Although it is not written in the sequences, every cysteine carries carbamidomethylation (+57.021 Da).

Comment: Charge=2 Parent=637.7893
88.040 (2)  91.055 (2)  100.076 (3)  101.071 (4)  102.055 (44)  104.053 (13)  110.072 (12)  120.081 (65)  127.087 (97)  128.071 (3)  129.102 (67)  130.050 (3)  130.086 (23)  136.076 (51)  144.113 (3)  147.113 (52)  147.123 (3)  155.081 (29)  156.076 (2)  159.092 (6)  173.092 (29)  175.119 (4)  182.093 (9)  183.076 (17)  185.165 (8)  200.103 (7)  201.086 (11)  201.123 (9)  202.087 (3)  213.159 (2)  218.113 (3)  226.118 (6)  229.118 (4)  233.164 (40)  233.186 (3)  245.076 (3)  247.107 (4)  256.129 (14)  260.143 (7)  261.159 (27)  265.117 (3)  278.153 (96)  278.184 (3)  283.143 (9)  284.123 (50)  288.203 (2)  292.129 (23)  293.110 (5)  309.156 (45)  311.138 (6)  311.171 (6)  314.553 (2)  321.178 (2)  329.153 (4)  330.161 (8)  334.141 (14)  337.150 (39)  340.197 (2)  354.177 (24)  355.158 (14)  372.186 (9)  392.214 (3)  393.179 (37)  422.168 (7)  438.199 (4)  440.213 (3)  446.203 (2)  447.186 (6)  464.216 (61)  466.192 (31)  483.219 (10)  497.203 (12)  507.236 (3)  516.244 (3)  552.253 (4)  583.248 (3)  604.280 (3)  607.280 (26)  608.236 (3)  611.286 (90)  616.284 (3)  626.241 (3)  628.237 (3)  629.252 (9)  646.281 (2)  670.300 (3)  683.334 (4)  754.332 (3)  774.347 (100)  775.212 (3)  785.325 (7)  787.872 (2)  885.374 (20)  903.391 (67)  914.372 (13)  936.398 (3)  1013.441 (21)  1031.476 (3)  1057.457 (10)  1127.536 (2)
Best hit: EAK[Carbamyl]EYFADMK
Conf.: likely
Other candidates: [Carbamyl]-EAKEYFADMK [long shot]
Protein: DNA topoisomerase 2-alpha (TOP2A, P11388)
Measured neutral mass: 1273.564 Da
Fragment annotation (first sequence):
774.347 → y6
278.153 → y2
611.286 → y5
129.102 → y1-H2O
903.391 → y7
120.081 → imm F
464.216 → y4
147.113 → y1
136.076 → imm Y
102.055 → a1
393.179 → y3
173.092 → a2
354.177 → b3-H2O
130.086 → y1-NH3
885.374 → y7-H2O
183.076 → b2-H2O
334.141 → internal-FAD
355.158 → b3-NH3
104.053 → imm M
497.203 → internal-YFAD
201.086 → b2
483.219 → b4-H2O
1057.457 → y8-NH3
372.186 → b3
283.143 → internal-YF-CO
260.143 → y2-H2O
447.186 → y4-NH3
311.138 → internal-YF
88.040 → imm D
446.203 → y4-H2O
646.281 → b5-H2O
Likely also present: FLVEDYDASSK (2+, m/z 637.30): b2 261.159, y3 321.178, y4 392.214, y5 507.236, y6 670.300, y7 785.325, y8 914.372, y9 1013.441

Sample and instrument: The sample material stems from Homo sapiens. Conditions of this sample: strain: LoVo. Protease: trypsin. Fragmentation | HCD.